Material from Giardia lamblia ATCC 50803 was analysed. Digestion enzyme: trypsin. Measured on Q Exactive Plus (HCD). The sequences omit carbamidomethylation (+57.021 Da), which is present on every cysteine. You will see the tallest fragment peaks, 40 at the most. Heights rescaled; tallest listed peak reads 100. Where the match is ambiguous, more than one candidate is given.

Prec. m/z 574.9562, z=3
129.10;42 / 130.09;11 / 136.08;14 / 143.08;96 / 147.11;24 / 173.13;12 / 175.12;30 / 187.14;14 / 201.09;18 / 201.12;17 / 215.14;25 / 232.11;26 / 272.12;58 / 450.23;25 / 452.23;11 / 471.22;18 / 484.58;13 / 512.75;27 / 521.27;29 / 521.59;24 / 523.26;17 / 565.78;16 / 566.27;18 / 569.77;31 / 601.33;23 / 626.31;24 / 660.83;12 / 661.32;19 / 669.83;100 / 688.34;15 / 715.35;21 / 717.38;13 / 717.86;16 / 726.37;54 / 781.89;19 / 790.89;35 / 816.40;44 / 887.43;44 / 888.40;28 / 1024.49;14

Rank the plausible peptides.
- AAELSLNHATGHASSTR	confident

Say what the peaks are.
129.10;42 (unknown) / 130.09;11 (unknown) / 136.08;14 (unknown) / 143.08;96 (b2) / 147.11;24 (unknown) / 173.13;12 (int LS-CO) / 175.12;30 (y1) / 187.14;14 (unknown) / 201.09;18 (int AE) / 201.12;17 (int LS) / 215.14;25 (unknown) / 232.11;26 (unknown) / 272.12;58 (b3) / 450.23;25 (y4) / 452.23;11 (int SLNH) / 471.22;18 (unknown) / 484.58;13 (y14+++) / 512.75;27 (y10++) / 521.27;29 (y5) / 521.59;24 (unknown) / 523.26;17 (unknown) / 565.78;16 (unknown) / 566.27;18 (unknown) / 569.77;31 (y11++) / 601.33;23 (unknown) / 626.31;24 (y12++) / 660.83;12 (y13-H2O++) / 661.32;19 (y13-NH3++) / 669.83;100 (y13++) / 688.34;15 (unknown) / 715.35;21 (y7) / 717.38;13 (unknown) / 717.86;16 (y14-NH3++) / 726.37;54 (y14++) / 781.89;19 (y15-H2O++) / 790.89;35 (y15++) / 816.40;44 (y8) / 887.43;44 (y9) / 888.40;28 (unknown) / 1024.49;14 (y10)